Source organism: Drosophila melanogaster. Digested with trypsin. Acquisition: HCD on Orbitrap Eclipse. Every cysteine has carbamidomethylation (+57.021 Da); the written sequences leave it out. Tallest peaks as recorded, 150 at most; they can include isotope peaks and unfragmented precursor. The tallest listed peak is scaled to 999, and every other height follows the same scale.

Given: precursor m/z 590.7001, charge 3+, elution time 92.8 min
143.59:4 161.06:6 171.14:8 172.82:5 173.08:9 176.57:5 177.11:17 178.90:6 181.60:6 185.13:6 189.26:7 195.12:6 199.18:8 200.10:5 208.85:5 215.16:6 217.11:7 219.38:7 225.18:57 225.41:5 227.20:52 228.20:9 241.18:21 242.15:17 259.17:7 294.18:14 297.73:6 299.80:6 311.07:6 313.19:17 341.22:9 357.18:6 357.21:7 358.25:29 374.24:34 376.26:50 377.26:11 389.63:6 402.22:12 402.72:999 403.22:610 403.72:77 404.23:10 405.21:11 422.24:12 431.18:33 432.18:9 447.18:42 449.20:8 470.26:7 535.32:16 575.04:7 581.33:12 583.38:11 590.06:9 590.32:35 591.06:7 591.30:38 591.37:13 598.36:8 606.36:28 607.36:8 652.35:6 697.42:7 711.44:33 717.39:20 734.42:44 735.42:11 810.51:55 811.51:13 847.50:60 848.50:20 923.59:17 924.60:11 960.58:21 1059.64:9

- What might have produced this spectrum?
  IKEVLQVLLQALQFK
Match probability: 0.99

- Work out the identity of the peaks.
  294.18 y2 +FK, 422.24 y3 +Q, 535.32 y4 +L, 606.36 y5 +A, 734.42 y6 +Q, 847.50 y7 +L, 960.58 y8 +L, 583.38 b5, 711.44 b6 +Q, 810.51 b7 +V, 923.59 b8 +L, 404.23 y3-H2O, 405.21 y3-NH3, 717.39 y6-NH3, 177.11 b3-H2O^2, 313.19 int(LQA), 341.22 int(VLQ), 357.21 int(KEV), 470.26 int(EVLQ), 607.36 y5 13C, 735.42 y6 13C, 811.51 b7 13C, 848.50 y7 13C, 924.60 b8 13C